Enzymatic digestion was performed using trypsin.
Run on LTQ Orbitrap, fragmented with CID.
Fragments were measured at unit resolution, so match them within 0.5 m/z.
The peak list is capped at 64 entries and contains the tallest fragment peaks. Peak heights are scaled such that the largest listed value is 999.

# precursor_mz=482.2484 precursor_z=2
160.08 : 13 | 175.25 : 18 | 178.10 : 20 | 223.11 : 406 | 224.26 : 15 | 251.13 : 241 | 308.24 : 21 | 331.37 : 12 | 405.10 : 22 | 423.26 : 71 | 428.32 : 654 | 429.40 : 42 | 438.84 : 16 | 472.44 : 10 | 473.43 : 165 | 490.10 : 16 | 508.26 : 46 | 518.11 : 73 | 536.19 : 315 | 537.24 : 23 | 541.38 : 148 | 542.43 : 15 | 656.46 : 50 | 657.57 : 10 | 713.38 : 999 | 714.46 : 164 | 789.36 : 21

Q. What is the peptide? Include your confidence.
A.
  SYGDIPGVR 99%

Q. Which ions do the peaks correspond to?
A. 175.25 is y1, 428.32 is y4, 541.38 is y5, 656.46 is y6, 713.38 is y7, 251.13 is b2, 308.24 is b3, 423.26 is b4, 536.19 is b5, 789.36 is b8, 405.10 is b4-H2O, 518.11 is b5-H2O, 223.11 is a2, 508.26 is a5, 473.43 is p-H2O++, 429.40 is y4 13C, 537.24 is b5 13C, 542.43 is y5 13C, 657.57 is y6 13C, 714.46 is y7 13C